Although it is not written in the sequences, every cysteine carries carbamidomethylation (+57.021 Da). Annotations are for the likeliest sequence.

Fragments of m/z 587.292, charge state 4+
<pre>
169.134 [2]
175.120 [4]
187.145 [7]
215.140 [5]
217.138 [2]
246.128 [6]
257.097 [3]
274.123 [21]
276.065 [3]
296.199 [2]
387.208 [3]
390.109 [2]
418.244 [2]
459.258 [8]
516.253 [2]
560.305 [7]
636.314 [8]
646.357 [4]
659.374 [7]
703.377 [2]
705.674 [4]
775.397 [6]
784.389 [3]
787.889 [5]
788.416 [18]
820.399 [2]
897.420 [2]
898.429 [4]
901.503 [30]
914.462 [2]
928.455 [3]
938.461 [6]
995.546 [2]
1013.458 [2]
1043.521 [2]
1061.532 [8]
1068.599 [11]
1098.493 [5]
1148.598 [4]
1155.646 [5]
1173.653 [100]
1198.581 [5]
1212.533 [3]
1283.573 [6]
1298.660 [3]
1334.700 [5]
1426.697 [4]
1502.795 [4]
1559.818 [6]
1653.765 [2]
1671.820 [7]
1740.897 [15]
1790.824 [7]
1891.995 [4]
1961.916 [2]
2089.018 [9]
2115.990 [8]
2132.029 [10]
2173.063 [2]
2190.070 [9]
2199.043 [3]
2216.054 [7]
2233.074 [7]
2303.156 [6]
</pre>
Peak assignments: 175.120 y1, 187.145 a2, 215.140 b2, 418.244 y3, 646.357 y5, 775.397 y6, 938.461 y7, 1098.493 y8, 1212.533 y9, 1283.573 y10, 1653.765 y13, 1790.824 y14, 1961.916 y15, 2132.029 y17, 2216.054 y18-NH3, 2233.074 y18
Rank 1: LTGIK[Carbamyl]HELQANCYEEVKDR
Reliability: probable, 85%
Close rivals: another sequence or form - outside chance, 15%
Modifications: carbamylation on K5 | Chemical formula: C99H160N30O34S | Monoisotopic mass: 2345.1434 Da | Bonds covered: 13 of 18 | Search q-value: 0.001 | Organism: Homo sapiens | Observed mass: 2345.139 Da | Residues the ladder does not order: G3-I4, E7-Q9, E15-V16, K17-D18

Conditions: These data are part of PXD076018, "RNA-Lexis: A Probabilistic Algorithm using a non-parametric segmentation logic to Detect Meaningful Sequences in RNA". Organism(s): Homo sapiens. The digestion used trypsin. Acquisition was done on Orbitrap Exploris 480. Note that fragments of known charge are reported as if singly charged.